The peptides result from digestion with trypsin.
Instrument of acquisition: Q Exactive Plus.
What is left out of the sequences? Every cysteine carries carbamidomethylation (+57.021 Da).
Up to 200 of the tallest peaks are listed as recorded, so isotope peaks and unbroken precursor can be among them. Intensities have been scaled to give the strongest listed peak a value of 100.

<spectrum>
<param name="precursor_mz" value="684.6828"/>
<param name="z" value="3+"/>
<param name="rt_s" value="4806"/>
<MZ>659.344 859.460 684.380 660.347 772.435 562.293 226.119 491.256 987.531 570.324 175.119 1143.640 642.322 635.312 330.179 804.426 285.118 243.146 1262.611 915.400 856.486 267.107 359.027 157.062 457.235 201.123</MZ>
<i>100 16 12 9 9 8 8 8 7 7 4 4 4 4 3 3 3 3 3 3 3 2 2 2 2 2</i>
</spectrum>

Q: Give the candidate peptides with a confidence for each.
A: NKVDLSFSSSQSLPASQTR
Est. probability: 99%

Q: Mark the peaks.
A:
| m/z | ion |
|---|---|
| 659.344 | y6+ |
| 859.460 | y8+ |
| 660.347 | y6+ isotope |
| 772.435 | y7+ |
| 562.293 | y5+ |
| 226.119 | b2-NH3+ |
| 491.256 | y4+ |
| 987.531 | y9+ |
| 570.324 | b5+ |
| 175.119 | y1+ |
| 642.322 | y6-NH3+ |
| 330.179 | y6++ |
| 804.426 | b7+ |
| 243.146 | b2+ |
| 1262.611 | b12-H2O+ |
| 457.235 | b4+ |
| 201.123 | int(LS) |